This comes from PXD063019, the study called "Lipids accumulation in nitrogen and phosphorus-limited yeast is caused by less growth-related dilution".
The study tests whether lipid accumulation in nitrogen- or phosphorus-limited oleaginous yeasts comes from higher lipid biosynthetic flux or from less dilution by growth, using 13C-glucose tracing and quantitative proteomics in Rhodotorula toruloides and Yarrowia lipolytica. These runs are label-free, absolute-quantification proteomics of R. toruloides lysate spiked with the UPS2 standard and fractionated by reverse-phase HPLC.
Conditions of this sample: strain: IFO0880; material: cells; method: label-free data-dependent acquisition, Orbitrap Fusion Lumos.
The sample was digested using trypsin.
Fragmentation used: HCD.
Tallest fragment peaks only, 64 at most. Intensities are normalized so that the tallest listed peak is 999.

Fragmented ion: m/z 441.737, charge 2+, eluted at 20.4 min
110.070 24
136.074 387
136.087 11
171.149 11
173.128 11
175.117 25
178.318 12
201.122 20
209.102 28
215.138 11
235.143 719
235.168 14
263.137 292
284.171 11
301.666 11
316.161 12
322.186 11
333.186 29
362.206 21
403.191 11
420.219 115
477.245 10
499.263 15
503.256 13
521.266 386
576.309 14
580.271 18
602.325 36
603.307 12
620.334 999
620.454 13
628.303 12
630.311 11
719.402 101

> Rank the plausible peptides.
YVVTSGTR
Confidence: 99%
Other candidates: n/a

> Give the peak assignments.
* 136.074 = Imm-Y
* 173.128 = internal VT-CO
* 175.117 = y1
* 201.122 = internal VT
* 235.143 = a2
* 263.137 = b2
* 301.666 = y6-H2O²⁺
* 316.161 = y3-NH3
* 333.186 = y3
* 362.206 = b3
* 403.191 = y4-NH3
* 420.219 = y4
* 503.256 = y5-H2O
* 521.266 = y5
* 602.325 = y6-H2O
* 603.307 = y6-NH3
* 620.334 = y6
* 719.402 = y7
Probable co-eluting peptide: AHLEELESQHK/3 at m/z 440.89, with b2 209.102, y2 284.171, b3 322.186, y4 499.263, b5 580.271, y5 628.303